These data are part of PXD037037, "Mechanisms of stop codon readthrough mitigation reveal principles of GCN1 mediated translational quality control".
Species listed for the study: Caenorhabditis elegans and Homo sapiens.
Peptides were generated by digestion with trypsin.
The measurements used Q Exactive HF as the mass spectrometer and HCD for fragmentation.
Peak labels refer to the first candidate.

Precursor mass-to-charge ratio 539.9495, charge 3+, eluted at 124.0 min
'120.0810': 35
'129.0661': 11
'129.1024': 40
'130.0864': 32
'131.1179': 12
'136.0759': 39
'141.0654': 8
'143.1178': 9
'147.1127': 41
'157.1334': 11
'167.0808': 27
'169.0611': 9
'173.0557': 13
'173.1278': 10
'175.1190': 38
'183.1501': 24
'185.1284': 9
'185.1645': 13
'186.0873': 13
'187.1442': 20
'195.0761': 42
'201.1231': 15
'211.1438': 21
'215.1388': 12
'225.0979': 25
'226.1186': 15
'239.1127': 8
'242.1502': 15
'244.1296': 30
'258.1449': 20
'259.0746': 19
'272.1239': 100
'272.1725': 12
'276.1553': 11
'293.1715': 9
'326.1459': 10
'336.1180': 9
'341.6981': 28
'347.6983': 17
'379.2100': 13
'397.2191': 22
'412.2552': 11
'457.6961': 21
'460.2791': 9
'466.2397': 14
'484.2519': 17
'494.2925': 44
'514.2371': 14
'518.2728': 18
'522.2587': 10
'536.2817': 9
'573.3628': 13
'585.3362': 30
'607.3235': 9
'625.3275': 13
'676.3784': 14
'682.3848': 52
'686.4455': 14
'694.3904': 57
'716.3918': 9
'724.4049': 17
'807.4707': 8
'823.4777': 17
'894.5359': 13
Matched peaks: y1-H2O at 129.1024; y1-NH3 at 130.0864; imm. Y at 136.0759; y1 at 147.1127; y2-H2O at 258.1449; b2-NH3 at 259.0746; y2 at 276.1553; y7²⁺ at 412.2552; b8-H2O²⁺ at 457.6961; y4 at 460.2791; b9-H2O²⁺ at 514.2371; y5 at 573.3628; y6 at 686.4455; y8 at 894.5359
Sequence: QM(ox)YDGIAHLIALEK
How sure: confident
Mods: oxidation on M2; Elemental formula: C72H116N18O22S; Intensity explained: 23%; Backbone bonds with an ion: 7 of 13; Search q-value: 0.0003; Protein's organism: Caenorhabditis elegans; Residues the ladder does not order: Q1-I6, A11-L12